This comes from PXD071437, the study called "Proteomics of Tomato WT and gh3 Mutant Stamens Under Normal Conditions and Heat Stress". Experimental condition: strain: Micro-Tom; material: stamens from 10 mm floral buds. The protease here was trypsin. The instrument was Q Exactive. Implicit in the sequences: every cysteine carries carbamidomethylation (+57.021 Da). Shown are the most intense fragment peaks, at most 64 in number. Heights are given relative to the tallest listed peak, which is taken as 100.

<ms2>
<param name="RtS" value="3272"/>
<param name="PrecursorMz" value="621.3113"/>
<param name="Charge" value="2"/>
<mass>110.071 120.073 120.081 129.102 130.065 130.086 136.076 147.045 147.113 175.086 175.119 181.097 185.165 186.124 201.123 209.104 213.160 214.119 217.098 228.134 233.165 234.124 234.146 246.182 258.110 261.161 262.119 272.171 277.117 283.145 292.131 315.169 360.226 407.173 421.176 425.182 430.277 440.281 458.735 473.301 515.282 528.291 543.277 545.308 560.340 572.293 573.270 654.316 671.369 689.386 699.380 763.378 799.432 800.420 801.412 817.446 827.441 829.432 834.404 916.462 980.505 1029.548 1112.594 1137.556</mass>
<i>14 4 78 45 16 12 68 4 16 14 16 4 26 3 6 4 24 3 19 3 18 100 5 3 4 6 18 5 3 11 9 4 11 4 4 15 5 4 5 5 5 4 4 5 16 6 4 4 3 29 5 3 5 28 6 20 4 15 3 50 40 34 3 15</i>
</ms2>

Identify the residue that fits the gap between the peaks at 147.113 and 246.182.
The gap is 99.069, which matches valine (V), residue mass 99.068.

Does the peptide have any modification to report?
No modification to report.

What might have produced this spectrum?
1. NFYQESLNVK | 0.99

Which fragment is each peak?
immonium F 120.081 | y1-H2O 129.102 | y1-NH3 130.086 | immonium Y 136.076 | y1 147.113 | internal NV-CO 186.124 | internal SL 201.123 | internal NV 214.119 | internal LN 228.134 | a2 234.124 | y2 246.182 | internal QE 258.110 | b2 262.119 | internal YQ 292.131 | internal SLN 315.169 | y3 360.226 | b3-H2O 407.173 | b3 425.182 | y4 473.301 | y5 560.340 | y6-H2O 671.369 | y6 689.386 | y7-H2O 799.432 | y7-NH3 800.420 | y7 817.446 | y8 980.505